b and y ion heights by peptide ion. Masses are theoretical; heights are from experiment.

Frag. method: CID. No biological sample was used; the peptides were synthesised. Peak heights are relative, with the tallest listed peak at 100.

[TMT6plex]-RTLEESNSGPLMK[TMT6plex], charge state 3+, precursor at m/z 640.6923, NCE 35
244.163	2	b2++
300.705	3	b3++
359.230	22	y4++
365.226	21	b4++
376.276	58	y1+
386.271	3	b1+
387.741	4	y5++
429.748	26	b5++
431.257	6	y6++
473.264	10	b6++
487.319	1	b2+
488.278	3	y7++
507.316	100	y2+
530.285	48	b7++
531.794	3	y8++
573.801	35	b8++
596.316	7	y9++
600.403	5	b3+
602.312	61	b9++
620.400	54	y3+
650.838	27	b10++
660.837	2	y10++
707.380	55	b11++
717.453	66	y4+
729.446	7	b4+
767.903	1	y12++
772.901	19	b12++
774.474	40	y5+
858.488	17	b5+
861.507	17	y6+
945.520	6	b6+
975.549	3	y7+
1059.563	11	b7+
1062.582	8	y8+
1146.595	7	b8+
1191.624	3	y9+
1203.617	19	b9+
1413.754	1	b11+

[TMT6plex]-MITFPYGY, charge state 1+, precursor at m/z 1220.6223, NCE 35
361.211	16	b1+
474.295	38	b2+
499.219	8	y4+
575.342	57	b3+
646.287	5	y5+
722.411	100	b4+
819.464	7	b5+
982.527	11	b6+
1039.548	20	b7+

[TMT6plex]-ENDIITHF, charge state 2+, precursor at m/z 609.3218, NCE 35
303.145	38	y2+
359.213	2	b1+
404.193	25	y3+
517.277	53	y4+
526.782	96	b7++
588.283	48	b3+
630.361	22	y5+
701.367	27	b4+
745.388	1	y6+
814.451	81	b5+
859.431	1	y7+
915.498	100	b6+
1052.557	2	b7+

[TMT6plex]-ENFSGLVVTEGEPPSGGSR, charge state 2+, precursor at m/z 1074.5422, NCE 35
359.213	4	b1+
376.194	2	y4+
463.226	2	y5+
473.256	6	b2+
560.279	3	y6+
620.324	8	b3+
657.331	100	y7+
707.356	8	b4+
764.378	13	b5+
764.884	3	y16++
786.374	2	y8+
843.396	29	y9+
877.462	32	b6+
972.438	7	y10+
976.530	41	b7+
1075.599	7	b8+
1172.554	22	y12+
1176.646	7	b9+
1271.623	14	y13+
1305.689	14	b10+
1362.710	6	b11+
1384.707	3	y14+
1441.728	9	y15+
1491.753	49	b12+
1528.760	9	y16+
1588.806	1	b13+
1675.829	4	y17+
1772.890	1	b15+
1789.871	5	y18+
1973.965	1	b18+

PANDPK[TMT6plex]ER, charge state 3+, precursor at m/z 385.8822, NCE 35
169.097	4	b2+
175.119	4	y1+
283.140	3	b3+
304.162	1	y2+
331.213	1	y3++
379.740	100	y4++
398.167	25	b4+
426.742	1	b6++
437.253	3	y5++
491.264	5	b7++
494.275	28	y6++
495.220	17	b5+
529.793	37	y7++

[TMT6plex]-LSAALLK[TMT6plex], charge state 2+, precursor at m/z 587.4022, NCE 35
343.254	30	b1+
376.276	100	y1+
416.279	5	y6++
430.286	21	b2+
489.360	44	y2+
501.323	21	b3+
572.361	41	b4+
602.444	36	y3+
673.481	27	y4+
685.445	37	b5+
744.518	19	y5+
798.529	23	b6+
831.550	63	y6+

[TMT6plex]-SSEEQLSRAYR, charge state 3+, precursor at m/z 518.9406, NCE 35
175.119	17	y1+
317.202	8	b1+
326.680	4	y5++
338.182	8	y2+
383.222	5	y6++
404.234	15	b2+
409.219	23	y3+
447.251	90	y7++
511.773	49	y8++
533.277	77	b3+
565.320	3	y4+
573.801	24	b8++
576.294	4	y9++
609.320	28	b9++
619.810	16	y10++
652.353	3	y5+
662.319	79	b4+
690.852	100	b10++
765.437	1	y6+
790.378	41	b5+
903.462	4	b6+
990.494	2	b7+

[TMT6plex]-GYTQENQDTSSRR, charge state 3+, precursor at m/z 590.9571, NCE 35
175.119	9	y1+
253.146	2	y4++
287.192	3	b1+
303.670	87	y5++
331.220	3	y2+
361.183	3	y6++
418.252	3	y3+
425.212	4	y7++
450.255	20	b2+
482.234	66	y8++
505.284	57	y4+
546.755	11	y9++
551.303	18	b3+
606.332	7	y5+
610.784	1	y10++
661.308	7	y11++
679.361	26	b4+
721.359	5	y6+
742.840	3	y12++
798.876	57	b12++
808.404	100	b5+
849.417	1	y7+
922.447	7	b6+
963.460	1	y8+
1050.505	3	b7+
1165.532	43	b8+

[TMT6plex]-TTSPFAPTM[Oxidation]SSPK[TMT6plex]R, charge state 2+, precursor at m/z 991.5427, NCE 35
519.298	40	b3+
763.419	20	b5+
834.456	60	b6+
950.529	100	y6+
1148.630	40	y8+
1463.788	40	y11+

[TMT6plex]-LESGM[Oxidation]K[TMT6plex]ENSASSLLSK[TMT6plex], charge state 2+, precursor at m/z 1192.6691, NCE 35
376.276	27	y1+
463.308	73	y2+
472.297	38	b2+
559.329	15	b3+
576.392	46	y3+
616.350	15	b4+
689.476	27	y4+
763.386	8	b5+
776.508	38	y5+
811.480	35	y11++
848.435	4	b12++
863.540	54	y6+
904.977	15	b13++
913.508	19	y13++
934.577	27	y7+
957.024	69	y14++
961.519	42	b14++
1005.035	19	b15++
1021.609	65	y8+
1120.644	23	b6+
1135.652	100	y9+
1249.686	42	b7+
1264.695	35	y10+
1363.729	19	b8+
1450.761	12	b9+
1521.798	31	b10+
1608.830	19	b11+
1621.953	23	y11+
1695.862	12	b12+
1768.988	8	y12+
1808.946	27	b13+
1826.009	15	y13+
1913.041	23	y14+
1922.031	46	b14+